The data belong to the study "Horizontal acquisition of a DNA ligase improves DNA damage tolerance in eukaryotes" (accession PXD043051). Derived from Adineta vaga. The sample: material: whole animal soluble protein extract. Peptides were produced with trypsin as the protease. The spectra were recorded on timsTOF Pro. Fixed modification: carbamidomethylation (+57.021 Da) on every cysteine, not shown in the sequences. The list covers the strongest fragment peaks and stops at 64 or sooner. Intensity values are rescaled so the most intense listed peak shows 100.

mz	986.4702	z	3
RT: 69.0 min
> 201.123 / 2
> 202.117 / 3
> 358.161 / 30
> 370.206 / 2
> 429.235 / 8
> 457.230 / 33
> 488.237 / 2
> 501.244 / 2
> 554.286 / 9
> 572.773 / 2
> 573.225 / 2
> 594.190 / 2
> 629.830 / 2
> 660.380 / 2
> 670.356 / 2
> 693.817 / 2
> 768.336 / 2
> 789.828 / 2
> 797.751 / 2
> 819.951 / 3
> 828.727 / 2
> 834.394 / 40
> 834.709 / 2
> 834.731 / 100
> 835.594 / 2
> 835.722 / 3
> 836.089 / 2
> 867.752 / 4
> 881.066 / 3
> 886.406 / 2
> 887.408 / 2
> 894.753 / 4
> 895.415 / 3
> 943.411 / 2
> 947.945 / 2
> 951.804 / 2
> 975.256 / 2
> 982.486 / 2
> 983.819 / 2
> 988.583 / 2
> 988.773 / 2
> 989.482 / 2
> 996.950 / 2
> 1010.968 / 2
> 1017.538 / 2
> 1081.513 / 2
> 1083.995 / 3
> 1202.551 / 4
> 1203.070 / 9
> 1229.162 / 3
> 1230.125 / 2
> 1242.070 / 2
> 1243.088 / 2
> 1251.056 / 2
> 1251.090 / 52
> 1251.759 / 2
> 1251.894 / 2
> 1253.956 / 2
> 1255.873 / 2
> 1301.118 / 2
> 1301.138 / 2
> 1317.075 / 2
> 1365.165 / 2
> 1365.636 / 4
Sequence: DIEVPPAASSATAFVDGGQTHPEAYSPSR
Probability correct: 60%
Alternatives: none
Neutral mass: 2956.389 Da
Fragment annotation:
  1251.090 y25++
  457.230 b4
  358.161 b3
  554.286 b5
  429.235 a4
  1202.551 y24++
  201.123 a2
  572.773 y10++
  1365.165 y27++
  1242.070 y25-H2O++
  693.817 y13++